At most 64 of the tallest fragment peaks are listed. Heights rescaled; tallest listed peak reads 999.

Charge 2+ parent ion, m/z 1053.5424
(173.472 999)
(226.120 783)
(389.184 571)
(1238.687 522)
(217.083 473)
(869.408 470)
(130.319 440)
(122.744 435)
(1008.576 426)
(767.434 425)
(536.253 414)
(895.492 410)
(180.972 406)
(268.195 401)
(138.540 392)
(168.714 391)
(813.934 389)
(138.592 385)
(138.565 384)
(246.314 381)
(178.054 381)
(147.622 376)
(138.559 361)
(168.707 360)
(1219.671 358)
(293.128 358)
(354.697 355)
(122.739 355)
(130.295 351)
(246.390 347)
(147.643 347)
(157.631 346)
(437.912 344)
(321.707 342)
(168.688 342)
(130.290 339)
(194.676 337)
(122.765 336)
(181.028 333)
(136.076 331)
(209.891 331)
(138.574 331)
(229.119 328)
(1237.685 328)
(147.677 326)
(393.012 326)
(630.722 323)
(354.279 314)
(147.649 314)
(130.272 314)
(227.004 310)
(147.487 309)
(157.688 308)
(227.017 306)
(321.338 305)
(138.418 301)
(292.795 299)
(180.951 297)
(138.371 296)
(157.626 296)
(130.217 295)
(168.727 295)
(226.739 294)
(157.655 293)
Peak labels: 136.076 Y immonium; 217.083 y_2-H2O; 767.434 b_8; 869.408 y_7; 895.492 b_10; 1008.576 b_11; 1219.671 b_13-H2O; 1237.685 b_13
Best candidate: VGPELTGIGAIQTPQYFVES
Conf.: possible
Neutral mass: 2105.070 Da

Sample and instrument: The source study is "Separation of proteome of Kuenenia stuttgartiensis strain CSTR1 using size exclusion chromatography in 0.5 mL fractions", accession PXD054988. Organism of origin: Candidatus Kuenenia stuttgartensis. Sample conditions: run type: fraction series; strain: CSTR1; material: cell extract; extract: size exclusion fraction F4 (0.5 mL); fraction: F4. Protein digestion was performed with trypsin. Fragmentation was carried out by HCD, with Orbitrap Fusion as the instrument.